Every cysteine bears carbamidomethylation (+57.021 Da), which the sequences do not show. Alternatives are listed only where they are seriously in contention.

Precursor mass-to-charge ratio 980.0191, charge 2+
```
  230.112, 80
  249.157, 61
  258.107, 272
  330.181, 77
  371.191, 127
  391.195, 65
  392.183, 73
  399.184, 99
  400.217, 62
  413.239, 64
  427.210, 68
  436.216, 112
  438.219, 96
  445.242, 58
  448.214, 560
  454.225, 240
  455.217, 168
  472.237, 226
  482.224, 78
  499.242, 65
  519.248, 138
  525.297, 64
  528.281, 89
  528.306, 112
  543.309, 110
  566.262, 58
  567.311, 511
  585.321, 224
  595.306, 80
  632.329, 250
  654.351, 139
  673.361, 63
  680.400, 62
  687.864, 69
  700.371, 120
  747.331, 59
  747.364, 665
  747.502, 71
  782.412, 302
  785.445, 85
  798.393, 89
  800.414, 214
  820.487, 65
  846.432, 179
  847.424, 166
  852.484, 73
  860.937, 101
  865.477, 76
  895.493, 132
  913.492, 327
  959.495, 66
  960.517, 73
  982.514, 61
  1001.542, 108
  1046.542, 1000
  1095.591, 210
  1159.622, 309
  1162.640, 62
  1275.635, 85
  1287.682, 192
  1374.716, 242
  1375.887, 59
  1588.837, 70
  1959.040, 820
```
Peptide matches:
#1 EQITISQLSLVDLAGSER, probability 99%
Bond coverage: 13 of 17
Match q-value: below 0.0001
Protein match: Kinesin-like protein (KIF23, A5D7N6)
Location: 326-343
Species: Bos taurus
Residues whose order the peaks leave open: E1-Q2, S9-L10, S16-R18
Matched peaks:
230.112 a2
258.107 b2
371.191 b3
391.195 y3
448.214 y4
454.225 b4-H2O
455.217 b4-NH3
472.237 b4
519.248 y5
567.311 b5-H2O
585.321 b5
632.329 y6
654.351 b6-H2O
687.864 y13^2
747.364 y7
782.412 b7-H2O
800.414 b7
846.432 y8
895.493 b8-H2O
913.492 b8
982.514 b9-H2O
1046.542 y10
1095.591 b10-H2O
1159.622 y11
1287.682 y12
1374.716 y13
1588.837 y15
1959.040 prec

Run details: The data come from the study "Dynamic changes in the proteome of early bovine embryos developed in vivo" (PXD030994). Organism(s): Bos taurus. Protease used: trypsin. Spectra from timsTOF Pro.